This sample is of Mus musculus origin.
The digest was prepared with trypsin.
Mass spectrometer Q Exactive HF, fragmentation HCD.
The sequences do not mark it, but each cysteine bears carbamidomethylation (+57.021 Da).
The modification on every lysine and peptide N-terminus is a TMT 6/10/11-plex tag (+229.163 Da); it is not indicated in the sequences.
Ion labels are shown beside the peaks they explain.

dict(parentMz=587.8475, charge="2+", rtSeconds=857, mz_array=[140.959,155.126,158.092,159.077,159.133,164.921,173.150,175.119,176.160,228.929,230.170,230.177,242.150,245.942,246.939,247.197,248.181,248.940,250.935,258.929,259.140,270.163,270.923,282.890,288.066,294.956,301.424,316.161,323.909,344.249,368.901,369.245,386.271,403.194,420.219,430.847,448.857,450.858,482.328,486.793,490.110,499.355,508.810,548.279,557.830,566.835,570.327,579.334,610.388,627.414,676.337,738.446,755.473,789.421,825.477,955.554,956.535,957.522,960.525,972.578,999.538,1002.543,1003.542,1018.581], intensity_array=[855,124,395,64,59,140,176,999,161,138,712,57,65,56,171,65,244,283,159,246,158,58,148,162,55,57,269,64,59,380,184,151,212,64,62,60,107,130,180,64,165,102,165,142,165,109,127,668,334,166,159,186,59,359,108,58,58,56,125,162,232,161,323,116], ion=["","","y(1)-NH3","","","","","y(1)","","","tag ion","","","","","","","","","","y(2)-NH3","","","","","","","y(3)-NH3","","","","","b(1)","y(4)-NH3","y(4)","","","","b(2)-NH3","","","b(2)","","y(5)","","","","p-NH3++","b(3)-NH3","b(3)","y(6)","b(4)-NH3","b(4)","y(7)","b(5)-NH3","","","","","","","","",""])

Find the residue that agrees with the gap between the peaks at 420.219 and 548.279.
The observed gap, 128.060, agrees with the residue mass of glutamine (Q), 128.059.

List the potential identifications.
RLQQSGTR
Assignment confidence: 99%

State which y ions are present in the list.
y1, y4, y5, y6 and y7.

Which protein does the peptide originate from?
UAP56-interacting factor (Fyttd1, Q91Z49), residues 56 to 63.